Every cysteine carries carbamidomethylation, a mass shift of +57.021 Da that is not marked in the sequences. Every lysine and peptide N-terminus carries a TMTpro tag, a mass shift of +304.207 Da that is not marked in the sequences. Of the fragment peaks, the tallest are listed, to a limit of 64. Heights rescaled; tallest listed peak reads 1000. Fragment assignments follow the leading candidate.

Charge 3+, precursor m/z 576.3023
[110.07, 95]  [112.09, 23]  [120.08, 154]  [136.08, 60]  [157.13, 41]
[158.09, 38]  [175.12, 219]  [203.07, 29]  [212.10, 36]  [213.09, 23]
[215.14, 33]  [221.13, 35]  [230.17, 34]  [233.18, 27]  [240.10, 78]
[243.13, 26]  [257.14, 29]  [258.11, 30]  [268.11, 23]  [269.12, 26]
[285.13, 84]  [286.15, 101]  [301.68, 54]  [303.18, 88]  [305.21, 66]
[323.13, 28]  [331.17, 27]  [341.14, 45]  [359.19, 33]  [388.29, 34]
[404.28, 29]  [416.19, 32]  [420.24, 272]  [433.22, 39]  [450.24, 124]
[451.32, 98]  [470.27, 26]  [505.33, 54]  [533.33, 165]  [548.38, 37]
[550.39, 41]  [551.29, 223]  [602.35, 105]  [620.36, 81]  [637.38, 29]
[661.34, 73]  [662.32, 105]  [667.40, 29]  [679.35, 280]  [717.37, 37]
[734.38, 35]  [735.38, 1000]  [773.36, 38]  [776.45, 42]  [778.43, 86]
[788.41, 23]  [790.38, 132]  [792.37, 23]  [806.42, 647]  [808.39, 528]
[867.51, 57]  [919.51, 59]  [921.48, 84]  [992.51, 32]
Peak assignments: 112.09 is imm. R-NH3 | 120.08 is imm. F | 158.09 is y1-NH3 | 175.12 is y1 | 203.07 is int(SD) | 215.14 is int(IE-CO) | 240.10 is int(EQ-H2O) | 243.13 is int(IE) | 258.11 is int(EQ) | 286.15 is y2-NH3 | 303.18 is y2 | 305.21 is cleaved tag | 331.17 is y5-H2O++ | 420.24 is b1 | 433.22 is y3-NH3 | 450.24 is y3 | 505.33 is a2 | 533.33 is b2 | 551.29 is y4 | 602.35 is b3-H2O | 620.36 is b3 | 661.34 is y5-H2O | 662.32 is y5-NH3 | 679.35 is y5 | 717.37 is b4-H2O | 735.38 is b4 | 778.43 is a5 | 788.41 is b5-H2O | 790.38 is y6-H2O | 806.42 is b5 | 808.39 is y6 | 919.51 is b6 | 921.48 is y7 | 992.51 is y8
ID: DLSDAIEQTFQR
Reliability: 99%
Chemical formula: C68[13C]7H120N18[15N]2O26
Calculated mass: 1725.8858 Da
Bond coverage: 11 of 11
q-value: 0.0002
From protein: Cell division cycle-associated protein 2 (CDCA2, Q69YH5)
Position in protein: 872-883
Order not shown by the fragments: none

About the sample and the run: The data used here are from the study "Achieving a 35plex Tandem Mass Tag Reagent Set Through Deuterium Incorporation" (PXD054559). The sample was taken from Homo sapiens. Experimental condition: material: cells. The digesting enzyme was trypsin. Fragmentation type: HCD.